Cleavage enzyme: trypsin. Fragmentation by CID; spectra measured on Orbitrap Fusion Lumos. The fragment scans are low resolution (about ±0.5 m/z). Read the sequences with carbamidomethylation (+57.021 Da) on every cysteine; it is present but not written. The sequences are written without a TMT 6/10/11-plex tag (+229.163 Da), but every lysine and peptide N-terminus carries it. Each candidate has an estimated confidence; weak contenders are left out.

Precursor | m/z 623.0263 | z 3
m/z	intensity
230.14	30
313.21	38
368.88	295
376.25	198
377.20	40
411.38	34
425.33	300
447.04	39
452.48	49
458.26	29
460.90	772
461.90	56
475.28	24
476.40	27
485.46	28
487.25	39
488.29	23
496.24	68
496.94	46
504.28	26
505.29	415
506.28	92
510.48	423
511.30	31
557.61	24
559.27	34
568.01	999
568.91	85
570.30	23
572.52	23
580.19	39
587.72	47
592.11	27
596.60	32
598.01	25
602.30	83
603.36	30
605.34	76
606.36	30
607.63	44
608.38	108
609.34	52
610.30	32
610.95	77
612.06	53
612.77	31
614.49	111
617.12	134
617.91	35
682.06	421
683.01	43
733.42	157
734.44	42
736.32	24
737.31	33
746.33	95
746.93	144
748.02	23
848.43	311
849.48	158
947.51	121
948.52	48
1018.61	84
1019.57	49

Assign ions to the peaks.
{"y1": 376.25, "y2": 505.29, "y4": 733.42, "y5": 848.43, "y6": 947.51, "y7": 1018.61, "b3": 608.38, "b4": 736.32, "b4(2+)": 368.88, "b5(2+)": 425.33, "b6(2+)": 460.90, "b7(2+)": 510.48, "b8(2+)": 568.01, "b10(2+)": 682.06, "b11(2+)": 746.33, "y2-H2O": 487.25, "y3-H2O": 602.30, "precursor-H2O(3+)": 617.12, "y1 iso1": 377.20, "y2 iso1": 506.28, "b3 iso1": 609.34, "y4 iso1": 734.44, "y6 iso1": 948.52}

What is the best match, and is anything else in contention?
LQHQLAVDLDEK
Estimated probability: 99%

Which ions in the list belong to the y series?
y1, y2, y4, y5, y6 and y7.

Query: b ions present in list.
b3, b4, b5, b6, b7, b8, b10 and b11.

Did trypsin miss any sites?
No site was missed.

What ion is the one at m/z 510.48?
The peak at m/z 510.48 comes from b7(2+), that is, the first 7 residues (LQHQLAV), charge 2+.